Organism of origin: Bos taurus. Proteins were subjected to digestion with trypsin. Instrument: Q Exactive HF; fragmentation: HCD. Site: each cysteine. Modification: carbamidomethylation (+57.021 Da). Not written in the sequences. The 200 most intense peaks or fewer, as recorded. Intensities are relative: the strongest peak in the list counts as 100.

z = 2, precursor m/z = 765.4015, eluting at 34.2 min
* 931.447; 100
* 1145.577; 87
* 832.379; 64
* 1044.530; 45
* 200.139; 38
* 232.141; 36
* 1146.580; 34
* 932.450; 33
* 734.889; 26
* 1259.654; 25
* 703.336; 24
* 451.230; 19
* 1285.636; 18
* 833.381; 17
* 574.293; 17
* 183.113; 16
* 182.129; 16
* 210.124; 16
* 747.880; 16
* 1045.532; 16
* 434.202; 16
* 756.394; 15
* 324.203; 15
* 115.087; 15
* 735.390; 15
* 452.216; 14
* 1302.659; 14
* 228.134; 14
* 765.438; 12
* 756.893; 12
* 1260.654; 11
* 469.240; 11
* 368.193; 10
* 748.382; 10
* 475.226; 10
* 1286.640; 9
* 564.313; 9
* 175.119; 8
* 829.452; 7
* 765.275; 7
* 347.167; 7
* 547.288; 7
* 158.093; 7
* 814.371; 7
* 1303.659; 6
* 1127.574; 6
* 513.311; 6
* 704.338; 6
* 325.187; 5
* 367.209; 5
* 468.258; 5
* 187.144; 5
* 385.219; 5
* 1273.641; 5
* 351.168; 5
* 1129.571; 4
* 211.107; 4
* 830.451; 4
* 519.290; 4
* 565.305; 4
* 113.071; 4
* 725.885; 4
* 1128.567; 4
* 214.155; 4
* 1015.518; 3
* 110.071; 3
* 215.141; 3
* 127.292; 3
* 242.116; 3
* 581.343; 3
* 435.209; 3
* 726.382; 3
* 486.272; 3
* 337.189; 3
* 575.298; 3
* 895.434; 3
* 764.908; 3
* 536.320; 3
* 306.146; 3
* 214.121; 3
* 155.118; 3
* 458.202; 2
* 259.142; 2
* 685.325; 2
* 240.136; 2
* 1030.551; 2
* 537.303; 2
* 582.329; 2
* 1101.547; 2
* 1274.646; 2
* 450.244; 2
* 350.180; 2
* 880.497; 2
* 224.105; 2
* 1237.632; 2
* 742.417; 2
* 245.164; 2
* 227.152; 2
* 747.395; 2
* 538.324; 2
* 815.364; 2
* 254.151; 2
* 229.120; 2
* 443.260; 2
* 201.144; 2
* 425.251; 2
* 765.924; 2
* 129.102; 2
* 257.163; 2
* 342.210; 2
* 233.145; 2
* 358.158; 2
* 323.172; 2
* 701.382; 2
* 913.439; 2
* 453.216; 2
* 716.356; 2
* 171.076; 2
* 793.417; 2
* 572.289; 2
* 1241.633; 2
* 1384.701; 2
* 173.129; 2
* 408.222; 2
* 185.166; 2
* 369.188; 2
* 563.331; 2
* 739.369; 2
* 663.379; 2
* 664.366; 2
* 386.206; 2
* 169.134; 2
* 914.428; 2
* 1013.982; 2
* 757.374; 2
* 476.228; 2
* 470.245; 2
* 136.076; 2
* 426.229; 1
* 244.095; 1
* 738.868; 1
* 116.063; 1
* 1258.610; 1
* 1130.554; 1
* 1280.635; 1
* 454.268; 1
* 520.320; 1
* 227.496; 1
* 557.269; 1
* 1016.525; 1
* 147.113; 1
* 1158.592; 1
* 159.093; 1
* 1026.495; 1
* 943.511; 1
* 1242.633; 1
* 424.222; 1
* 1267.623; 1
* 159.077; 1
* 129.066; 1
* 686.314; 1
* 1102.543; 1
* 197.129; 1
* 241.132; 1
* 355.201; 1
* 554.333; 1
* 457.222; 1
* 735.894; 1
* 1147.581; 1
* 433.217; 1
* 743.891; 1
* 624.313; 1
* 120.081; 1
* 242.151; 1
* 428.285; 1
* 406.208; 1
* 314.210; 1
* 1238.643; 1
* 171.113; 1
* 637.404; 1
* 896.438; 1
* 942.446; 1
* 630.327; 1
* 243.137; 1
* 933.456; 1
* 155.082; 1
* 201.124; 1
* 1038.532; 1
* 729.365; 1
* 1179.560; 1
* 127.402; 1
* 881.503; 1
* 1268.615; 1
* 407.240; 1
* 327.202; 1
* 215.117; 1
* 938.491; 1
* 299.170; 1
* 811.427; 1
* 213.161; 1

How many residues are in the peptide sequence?
It contains 13 residues.

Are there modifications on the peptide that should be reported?
Yes, this peptide carries citrullination on R3.

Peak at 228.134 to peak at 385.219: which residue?
The peaks are 157.085 apart, matching arginine (R) with citrullination with residue mass 157.085.

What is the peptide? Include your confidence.
QVR(cit)TIVEEVQDGR
Estimated probability: 90%

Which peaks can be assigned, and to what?
mz,ion
158.09,y1-17
175.12,y1
185.17,internal-IV-28
187.14,internal-TI-28
197.13,internal-TI-18
200.14,a2
201.12,internal-VE-28
201.14,a2 13C
210.12,b2-18
211.11,b2-17
213.16,internal-IV
215.12,y2-17
215.14,internal-TI
228.13,b2
229.12,internal-VE
232.14,y2
233.15,y2 13C
244.10,internal-QD
257.16,internal-VR(cit)
259.14,internal-R(cit)T
314.21,internal-TIV
347.17,y3
358.16,internal-VEE
367.21,b3-18
368.19,b3-17
385.22,b3
458.20,y4-17
468.26,b4-18
469.24,b4-17
470.25,b4-17 13C
475.23,y4
476.23,y4 13C
486.27,b4
519.29,b9-18^2
557.27,y5-17
574.29,y5
575.30,y5 13C
581.34,b5-18
582.33,b5-17
685.33,y6-18
686.31,y6-17
703.34,y6
704.34,y6 13C
756.39,p-18^2
756.89,p-18^2 13C
814.37,y7-18
832.38,y7
833.38,y7 13C
913.44,y8-18
914.43,y8-17
931.45,y8
932.45,y8 13C
933.46,y8 13C2
938.49,b8-18
1044.53,y9
1045.53,y9 13C
1127.57,y10-18
1145.58,y10
1146.58,y10 13C
1147.58,y10 13C2
1285.64,y11-17
1286.64,y11-17 13C
1302.66,y11
1303.66,y11 13C
1384.70,y12-17

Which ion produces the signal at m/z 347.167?
What appears at m/z 347.167 is y3, namely the last 3 residues (DGR), charge 1+.